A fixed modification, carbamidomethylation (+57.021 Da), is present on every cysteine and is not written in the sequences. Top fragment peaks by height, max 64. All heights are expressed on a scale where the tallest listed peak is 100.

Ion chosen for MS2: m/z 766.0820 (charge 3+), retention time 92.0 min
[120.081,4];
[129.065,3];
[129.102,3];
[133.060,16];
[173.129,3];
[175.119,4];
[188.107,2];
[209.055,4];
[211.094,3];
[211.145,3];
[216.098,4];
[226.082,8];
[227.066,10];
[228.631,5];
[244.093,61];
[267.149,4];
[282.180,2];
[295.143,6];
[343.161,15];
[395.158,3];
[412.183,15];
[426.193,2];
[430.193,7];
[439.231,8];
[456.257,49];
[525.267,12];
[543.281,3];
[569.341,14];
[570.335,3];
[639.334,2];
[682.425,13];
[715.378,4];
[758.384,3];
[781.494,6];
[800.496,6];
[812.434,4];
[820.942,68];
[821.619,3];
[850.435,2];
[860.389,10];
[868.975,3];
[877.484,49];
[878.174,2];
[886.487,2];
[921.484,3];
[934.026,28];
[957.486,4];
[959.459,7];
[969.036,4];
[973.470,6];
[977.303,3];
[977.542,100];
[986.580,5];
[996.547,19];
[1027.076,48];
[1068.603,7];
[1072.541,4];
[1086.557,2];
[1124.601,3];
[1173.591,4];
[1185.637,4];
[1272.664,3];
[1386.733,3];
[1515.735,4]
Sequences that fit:
  DQVSIIPFRGDSAEVLLPPSR: 99%
PTMs: none
Molecular formula: C102H166N28O32
Precursor error: +0.8 ppm
Explained intensity: 78%
Cleavages seen: 11 of 20
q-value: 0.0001
Protein: Magnesium-chelatase subunit ChlD, chloroplastic (CHLD, O22437)
Position in protein: 586-606
Taxon: Pisum sativum
Neutral mass: 2295.224 Da
Stretches of unproven order: D1-Q2, P7-D11, S12-E14, P18-S20
Assignments: 120.081 (F immonium), 175.119 (y1+), 211.145 (IP internal), 216.098 (a2+), 226.082 (b2-H2O+), 227.066 (b2-NH3+), 228.631 (y4++), 244.093 (b2+), 343.161 (b3+), 412.183 (b4-H2O+), 430.193 (b4+), 439.231 (y4-NH3+), 456.257 (y4+), 525.267 (b5-H2O+), 543.281 (b5+), 569.341 (y5+), 639.334 (b6-NH3+), 682.425 (y6+), 781.494 (y7+), 812.434 (y15-NH3++), 820.942 (y15++), 868.975 (y16-NH3++), 877.484 (y16++), 934.026 (y17++), 969.036 (y18-NH3++), 977.542 (y18++), 1027.076 (y19++), 1068.603 (y10+), 1515.735 (b14+)

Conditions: The sample was taken from Lathyrus oleraceus. The sample: material: chloroplast membrane fraction; extract: sucrose gradient membrane fraction, in-gel tryptic digest. The protein sample was treated with trypsin for digestion. The instrument in this experiment was Orbitrap Eclipse.